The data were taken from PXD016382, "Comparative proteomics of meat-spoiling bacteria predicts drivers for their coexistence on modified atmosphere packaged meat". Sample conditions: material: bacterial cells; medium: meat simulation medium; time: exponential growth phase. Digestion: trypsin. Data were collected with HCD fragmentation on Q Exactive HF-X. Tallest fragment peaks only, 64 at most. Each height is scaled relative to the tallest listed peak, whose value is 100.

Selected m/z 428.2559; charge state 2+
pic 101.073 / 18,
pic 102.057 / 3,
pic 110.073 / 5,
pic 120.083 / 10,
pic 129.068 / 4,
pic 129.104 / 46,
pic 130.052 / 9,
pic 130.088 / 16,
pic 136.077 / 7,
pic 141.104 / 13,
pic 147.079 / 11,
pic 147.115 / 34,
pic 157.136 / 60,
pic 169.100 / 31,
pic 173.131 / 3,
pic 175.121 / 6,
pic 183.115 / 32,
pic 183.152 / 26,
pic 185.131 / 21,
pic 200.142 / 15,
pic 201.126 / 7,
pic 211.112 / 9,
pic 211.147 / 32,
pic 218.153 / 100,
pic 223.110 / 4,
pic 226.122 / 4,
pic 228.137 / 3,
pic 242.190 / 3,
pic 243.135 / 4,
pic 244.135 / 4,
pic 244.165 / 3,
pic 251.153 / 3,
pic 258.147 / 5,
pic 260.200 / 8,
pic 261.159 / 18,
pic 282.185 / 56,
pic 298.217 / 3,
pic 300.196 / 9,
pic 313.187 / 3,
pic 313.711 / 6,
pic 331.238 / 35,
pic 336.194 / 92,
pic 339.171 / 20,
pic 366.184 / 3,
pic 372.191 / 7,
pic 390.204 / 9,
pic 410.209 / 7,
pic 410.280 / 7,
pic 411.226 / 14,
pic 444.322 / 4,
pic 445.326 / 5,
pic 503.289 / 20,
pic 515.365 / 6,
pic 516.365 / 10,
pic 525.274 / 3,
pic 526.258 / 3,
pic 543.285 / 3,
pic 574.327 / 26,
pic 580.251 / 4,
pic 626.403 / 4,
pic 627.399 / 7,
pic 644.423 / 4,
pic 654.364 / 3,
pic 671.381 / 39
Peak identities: 147.115: y1, 261.159: y2, 390.204: y3, 503.289: y4, 574.327: y5, 671.381: y6, 336.194: y6++, 185.131: b2, 282.185: b3, 129.104: y1-H2O, 130.088: y1-NH3, 244.135: y2-NH3, 372.191: y3-H2O, 157.136: a2, 141.104: int(PA-CO), 169.100: int(PA), 183.152: int(LP-CO), 211.147: int(LP), 243.135: int(IE), 411.226: int(PAIE), 525.274: int(PAIEN), 102.057: E immonium
Interpretation: ALPAIENK, high
Elemental formula: C38H66N10O12
Matched intensity: 58%
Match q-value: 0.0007
Neutral mass: 854.497 Da
Residues whose order the peaks leave open: A1-L2